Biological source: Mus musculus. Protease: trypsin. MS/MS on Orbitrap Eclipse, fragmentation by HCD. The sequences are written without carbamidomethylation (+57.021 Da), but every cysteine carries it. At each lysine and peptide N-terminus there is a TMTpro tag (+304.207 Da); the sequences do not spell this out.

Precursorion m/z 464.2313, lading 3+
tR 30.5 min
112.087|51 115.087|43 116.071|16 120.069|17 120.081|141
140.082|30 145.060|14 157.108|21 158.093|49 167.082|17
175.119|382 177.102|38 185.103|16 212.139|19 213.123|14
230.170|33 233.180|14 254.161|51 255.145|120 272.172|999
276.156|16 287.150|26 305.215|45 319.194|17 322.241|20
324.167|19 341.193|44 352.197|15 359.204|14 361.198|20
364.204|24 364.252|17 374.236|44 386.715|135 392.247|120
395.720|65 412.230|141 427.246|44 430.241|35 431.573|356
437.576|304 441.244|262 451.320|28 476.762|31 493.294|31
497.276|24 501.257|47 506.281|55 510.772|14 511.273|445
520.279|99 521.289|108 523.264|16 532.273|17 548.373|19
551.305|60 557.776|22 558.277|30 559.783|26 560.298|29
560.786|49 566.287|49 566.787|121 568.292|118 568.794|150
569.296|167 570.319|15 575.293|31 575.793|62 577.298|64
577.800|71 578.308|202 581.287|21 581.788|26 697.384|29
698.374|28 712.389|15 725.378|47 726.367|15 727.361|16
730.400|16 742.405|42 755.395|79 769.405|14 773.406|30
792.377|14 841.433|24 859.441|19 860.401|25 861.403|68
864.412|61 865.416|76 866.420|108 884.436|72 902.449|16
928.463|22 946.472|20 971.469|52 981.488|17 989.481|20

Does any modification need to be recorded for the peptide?
Yes. Modification entry: phosphorylation on S7.

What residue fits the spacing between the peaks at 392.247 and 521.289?
The residue mass of glutamate (E) is 129.043, which matches the gap of 129.042.

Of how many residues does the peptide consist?
Length: 9 residues.

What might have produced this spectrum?
SEGFRAS(ph)PR, firm

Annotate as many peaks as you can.
immonium R-NH3 112.087, immonium F 120.081, y1-H2O+ 157.108, y1-NH3+ 158.093, y1+ 175.119, y2-H2O+ 254.161, y2-NH3+ 255.145, y2+ 272.172, intact tag 305.215, y3-H3PO4+ 341.193, GFR internal 361.198, a1+ 364.252, y7-H3PO4++ 386.715, b1+ 392.247, y4-H3PO4+ 412.230, p-H3PO4+++ 431.573, b5++ 441.244, b6++ 476.762, a2+ 493.294, b7-H3PO4++ 511.273, b2+ 521.289, b3-H2O+ 560.298, b3+ 578.308, a4+ 697.384, b4+ 725.378

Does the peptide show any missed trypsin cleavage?
1, located after R5.